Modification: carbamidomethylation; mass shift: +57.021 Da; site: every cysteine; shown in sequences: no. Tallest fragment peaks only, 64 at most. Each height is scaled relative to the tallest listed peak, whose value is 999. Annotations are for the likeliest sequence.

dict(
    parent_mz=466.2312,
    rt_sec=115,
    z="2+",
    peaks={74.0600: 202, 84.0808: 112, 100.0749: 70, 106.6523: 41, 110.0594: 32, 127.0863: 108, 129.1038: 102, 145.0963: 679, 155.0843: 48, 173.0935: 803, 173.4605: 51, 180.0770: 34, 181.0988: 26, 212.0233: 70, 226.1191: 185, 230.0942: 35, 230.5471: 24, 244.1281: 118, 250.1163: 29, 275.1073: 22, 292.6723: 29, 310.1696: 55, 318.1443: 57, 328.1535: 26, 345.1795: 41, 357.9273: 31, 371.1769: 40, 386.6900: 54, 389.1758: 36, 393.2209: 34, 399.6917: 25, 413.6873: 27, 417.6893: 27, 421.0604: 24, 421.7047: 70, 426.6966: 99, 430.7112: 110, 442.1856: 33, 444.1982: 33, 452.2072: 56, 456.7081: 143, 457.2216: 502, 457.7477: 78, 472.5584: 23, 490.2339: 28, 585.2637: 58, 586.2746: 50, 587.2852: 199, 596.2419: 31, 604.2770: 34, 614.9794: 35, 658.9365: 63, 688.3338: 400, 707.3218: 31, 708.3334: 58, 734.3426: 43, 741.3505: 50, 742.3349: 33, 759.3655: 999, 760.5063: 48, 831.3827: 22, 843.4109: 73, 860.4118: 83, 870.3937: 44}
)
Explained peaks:
* 587.2852 = y(4)
* 688.3338 = y(5)
* 759.3655 = y(6)
* 860.4118 = y(7)
* 430.7112 = y(7)²⁺
* 173.0935 = b(2)
* 244.1281 = b(3)
* 345.1795 = b(4)
* 129.1038 = y(1)-H2O
* 741.3505 = y(6)-H2O
* 742.3349 = y(6)-NH3
* 371.1769 = y(6)-H2O²⁺
* 421.7047 = y(7)-H2O²⁺
* 155.0843 = b(2)-H2O
* 226.1191 = b(3)-H2O
* 490.2339 = b(5)-H2O
* 604.2770 = b(6)-H2O
* 145.0963 = a(2)
* 457.2216 = parent-H2O²⁺
* 74.0600 = immonium T
* 84.0808 = immonium K-NH3
Peptide candidates:
1. ATATYNYK | 90%
Molecular formula: C42H62N10O14 | Monoisotopic mass: 930.4447 Da | Matched intensity: 71% | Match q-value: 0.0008 | Observed mass: 930.448 Da | Order not shown by the fragments: Y5-K8

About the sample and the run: Digestion was done with trypsin. The fragmentation method was CID.